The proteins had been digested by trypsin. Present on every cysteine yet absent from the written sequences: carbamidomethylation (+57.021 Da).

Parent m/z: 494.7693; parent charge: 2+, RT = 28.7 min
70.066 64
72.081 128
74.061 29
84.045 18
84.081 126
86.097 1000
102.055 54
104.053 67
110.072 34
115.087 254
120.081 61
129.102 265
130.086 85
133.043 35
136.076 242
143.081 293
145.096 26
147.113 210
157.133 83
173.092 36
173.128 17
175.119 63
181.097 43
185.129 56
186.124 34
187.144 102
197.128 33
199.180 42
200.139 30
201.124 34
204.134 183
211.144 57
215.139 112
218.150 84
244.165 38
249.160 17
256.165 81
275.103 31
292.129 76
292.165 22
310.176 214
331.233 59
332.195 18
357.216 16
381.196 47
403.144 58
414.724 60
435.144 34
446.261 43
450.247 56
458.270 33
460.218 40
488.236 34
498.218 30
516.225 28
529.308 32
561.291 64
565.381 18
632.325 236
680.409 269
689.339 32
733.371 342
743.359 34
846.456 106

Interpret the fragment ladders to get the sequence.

For precursor m/z 494.7693 and charge 2+: neutral mass 987.524 Da.

y ions, from the C-terminus, starting at water plus a proton (19.018):
y1 147.113: +128.095 = K
y2 218.150: +71.037 = A
y3 331.233: +113.083 = L/I
y4 446.261: +115.028 = D
y5 561.291: +115.030 = D
y6 632.325: +71.034 = A
y7 733.371: +101.046 = T
y8 846.456: +113.085 = L/I
From: last y ion; to: whole peptide (MH+); difference: 142.08 = perhaps A + A

The b series goes from the N-terminus, and its starting value is a proton (1.007):
b2 143.081: +142.074 = perhaps A + A
b3 256.165: +113.084 = L/I
b4 357.216: +101.051 = T

Reading, N- to C-terminus: [142.074]LTADDLAK (unresolved stretches are given as masses). Leu and Ile weigh the same, so both are written L.

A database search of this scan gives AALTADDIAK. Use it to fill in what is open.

The gap of 142.074 is AA, calculated 142.074.
Calculated mass 987.524 Da; observed 987.524 Da.

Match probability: 99%
What each peak is: {"immonium L/I": 86.097, "y7": 733.371, "b2": 143.081, "y1-H2O": 129.102, "a2": 115.087, "y6": 632.325, "y1": 147.113, "immonium K-NH3": 84.081, "internal-LT": 215.139, "y8": 846.456, "internal-LT-CO": 187.144, "y1-NH3": 130.086, "y2": 218.150, "internal-AL-CO": 157.133, "b3": 256.165, "y5": 561.291, "y8-H2O++": 414.724, "y3": 331.233, "internal-TADD": 403.144, "internal-AL": 185.129, "y9-H2O++": 450.247, "y4": 446.261, "internal-TA": 173.092, "y2-NH3": 201.124, "internal-LT-H2O": 197.128, "y2-H2O": 200.139, "immonium T": 74.061, "internal-TA-CO": 145.096, "b4": 357.216}